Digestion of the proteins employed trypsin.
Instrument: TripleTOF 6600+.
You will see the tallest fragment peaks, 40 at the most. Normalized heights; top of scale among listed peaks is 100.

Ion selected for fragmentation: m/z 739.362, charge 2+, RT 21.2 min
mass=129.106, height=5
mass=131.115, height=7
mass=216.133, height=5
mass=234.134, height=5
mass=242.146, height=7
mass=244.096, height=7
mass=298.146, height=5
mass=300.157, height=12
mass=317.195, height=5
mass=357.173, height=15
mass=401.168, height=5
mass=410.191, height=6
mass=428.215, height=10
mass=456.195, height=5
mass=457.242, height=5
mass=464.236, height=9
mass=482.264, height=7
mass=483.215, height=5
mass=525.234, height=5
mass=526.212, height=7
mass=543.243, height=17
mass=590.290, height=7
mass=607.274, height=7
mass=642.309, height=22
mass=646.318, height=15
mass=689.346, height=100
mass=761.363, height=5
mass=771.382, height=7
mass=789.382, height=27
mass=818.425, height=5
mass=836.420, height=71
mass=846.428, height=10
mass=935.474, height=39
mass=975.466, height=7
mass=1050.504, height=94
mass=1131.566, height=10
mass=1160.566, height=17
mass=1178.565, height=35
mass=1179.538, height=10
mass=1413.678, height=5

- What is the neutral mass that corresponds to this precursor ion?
  Mass (neutral) 1476.709 Da, computed as (m/z − 1.00728) × 2.

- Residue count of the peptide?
  Length: 13 residues.

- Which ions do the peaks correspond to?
  * 464.24 = y4
* 689.35 = y6 +PQ
* 836.42 = y7 +F
* 935.47 = y8 +V
* 1050.50 = y9 +D
* 1178.57 = y10 +Q
* 646.32 = y11(2+) +L
* 300.16 = b3 +ADL
* 428.22 = b4 +Q
* 543.24 = b5 +D
* 642.31 = b6 +V
* 789.38 = b7 +F
* 216.13 = y2-18
* 410.19 = y7-17(2+)
* 1160.57 = y10-18
* 525.23 = b5-18
* 526.21 = b5-17
* 771.38 = b7-18

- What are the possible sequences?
  ADLQDVFPQTESK
Confidence: almost certain, 99%

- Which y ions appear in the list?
  y4, y6, y7, y8, y9, y10 and y11.

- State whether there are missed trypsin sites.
  None were missed.

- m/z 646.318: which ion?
  Ion y11(2+) is the peak at m/z 646.318: the last 11 residues (LQDVFPQTESK), charge 2+.

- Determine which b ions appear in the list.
  b3, b4, b5, b6 and b7.